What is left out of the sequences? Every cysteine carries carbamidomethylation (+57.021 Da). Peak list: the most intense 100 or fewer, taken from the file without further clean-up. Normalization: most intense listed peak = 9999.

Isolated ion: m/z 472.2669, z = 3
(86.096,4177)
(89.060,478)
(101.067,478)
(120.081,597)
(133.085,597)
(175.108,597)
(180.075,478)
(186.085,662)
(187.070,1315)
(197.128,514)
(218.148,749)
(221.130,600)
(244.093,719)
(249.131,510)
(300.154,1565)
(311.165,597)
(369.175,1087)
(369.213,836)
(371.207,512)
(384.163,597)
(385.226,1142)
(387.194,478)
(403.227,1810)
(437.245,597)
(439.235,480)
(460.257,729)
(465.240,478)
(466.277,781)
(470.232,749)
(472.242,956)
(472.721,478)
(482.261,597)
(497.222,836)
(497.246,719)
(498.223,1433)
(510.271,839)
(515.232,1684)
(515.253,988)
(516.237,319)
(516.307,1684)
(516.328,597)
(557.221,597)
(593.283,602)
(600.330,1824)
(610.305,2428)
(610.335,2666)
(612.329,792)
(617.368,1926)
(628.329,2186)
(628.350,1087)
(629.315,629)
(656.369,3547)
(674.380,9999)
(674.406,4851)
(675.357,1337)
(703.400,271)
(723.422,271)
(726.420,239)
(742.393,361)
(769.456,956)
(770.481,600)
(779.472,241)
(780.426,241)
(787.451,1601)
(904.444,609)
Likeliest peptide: QSLGELIGTLNAAK
Est. probability: 99%
Other candidates: none
Mods: none | Matched intensity: 56% | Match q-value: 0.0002 | Protein: Triosephosphate isomerase (TPI1, P60174) | Protein positions: 20-33 | Neutral mass: 1413.779 Da
Identified fragments:
218.148: y2
403.227: y4
516.307: y5
617.368: y6
674.380: y7
787.451: y8
515.253: b5
628.329: b6
101.067: y2-NH3(2+)
600.330: y6-NH3
656.369: y7-H2O
769.456: y8-H2O
385.226: y8-H2O(2+)
311.165: b3-H2O
369.175: b4-NH3
498.223: b5-NH3
610.305: b6-H2O
780.426: b8-H2O
186.085: int NA
187.070: int GE
300.154: int LGE
86.096: imm(L/I)

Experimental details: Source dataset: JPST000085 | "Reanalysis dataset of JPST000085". Material from Homo sapiens was analysed. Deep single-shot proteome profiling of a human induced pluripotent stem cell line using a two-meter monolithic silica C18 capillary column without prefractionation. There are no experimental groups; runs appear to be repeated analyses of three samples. Experimental condition: strain: 585A1 induced pluripotent stem cell line; material: cells. Protein cleavage by trypsin. These spectra were measured on TripleTOF 5600.